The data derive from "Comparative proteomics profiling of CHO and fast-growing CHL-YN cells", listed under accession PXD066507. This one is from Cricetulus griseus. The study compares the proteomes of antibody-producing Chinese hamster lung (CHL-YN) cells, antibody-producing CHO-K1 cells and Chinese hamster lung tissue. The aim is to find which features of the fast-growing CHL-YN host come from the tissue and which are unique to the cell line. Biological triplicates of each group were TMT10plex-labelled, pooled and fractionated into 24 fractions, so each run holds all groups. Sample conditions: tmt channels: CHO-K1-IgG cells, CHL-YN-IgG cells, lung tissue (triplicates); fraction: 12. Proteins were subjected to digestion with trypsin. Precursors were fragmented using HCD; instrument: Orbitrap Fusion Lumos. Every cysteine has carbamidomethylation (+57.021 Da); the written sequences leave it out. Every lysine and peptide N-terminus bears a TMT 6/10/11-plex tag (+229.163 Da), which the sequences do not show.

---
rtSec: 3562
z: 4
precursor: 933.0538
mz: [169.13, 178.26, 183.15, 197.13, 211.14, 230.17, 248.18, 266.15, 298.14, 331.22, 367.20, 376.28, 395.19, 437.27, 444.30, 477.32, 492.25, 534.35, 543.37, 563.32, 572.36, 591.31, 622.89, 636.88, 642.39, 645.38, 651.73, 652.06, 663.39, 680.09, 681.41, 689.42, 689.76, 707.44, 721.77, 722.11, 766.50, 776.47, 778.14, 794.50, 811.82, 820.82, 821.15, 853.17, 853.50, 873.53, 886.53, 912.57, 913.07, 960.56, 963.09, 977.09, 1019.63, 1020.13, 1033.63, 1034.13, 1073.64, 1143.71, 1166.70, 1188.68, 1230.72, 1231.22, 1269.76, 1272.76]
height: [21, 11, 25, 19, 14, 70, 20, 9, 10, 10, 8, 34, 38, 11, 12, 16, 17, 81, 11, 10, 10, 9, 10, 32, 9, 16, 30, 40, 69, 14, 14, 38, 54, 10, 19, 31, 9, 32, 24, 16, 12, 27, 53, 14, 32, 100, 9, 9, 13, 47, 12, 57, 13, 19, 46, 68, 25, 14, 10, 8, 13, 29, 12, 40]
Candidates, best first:
  TLVNKEEPPKELPPAEPVLSPLEGTK	firm
Mods: only the fixed ones; Neutral mass: 3728.186 Da; Order taken from the database: N4-E6, P8-K10, P14-E16
What each peak is:
873.53	y6
534.35	y3
230.17	tag ion
663.39	y4
1034.13	b12 2+ isotope
977.09	b11 2+
689.76	b12 3+ isotope
821.15	b16 3+ isotope
960.56	y7
1033.63	b12 2+
652.06	b11 3+ isotope
1272.76	b7
395.19	internal PPAE
689.42	b12 3+
376.28	y1
636.88	b7 2+
853.50	b17 3+ isotope
776.47	y5
722.11	b13 3+ isotope
651.73	b11 3+
1231.22	b16 2+ isotope
820.82	b16 3+
183.15	internal LP-CO
1073.64	y8
169.13	internal PV-CO
721.77	b13 3+
197.13	internal PV
492.25	internal PPAEP
477.32	y2
645.38	y4-H2O
794.50	internal PPKEL
211.14	internal LP
1143.71	b6
853.17	b17 3+
681.41	internal EPPK
913.07	b10 2+ isotope
1230.72	b16 2+
1269.76	y10
444.30	b2
437.27	y6 2+
543.37	b3
572.36	b6 2+
298.14	internal PAE
331.22	b1
266.15	internal PPA
912.57	b10 2+
591.31	internal PPAEPV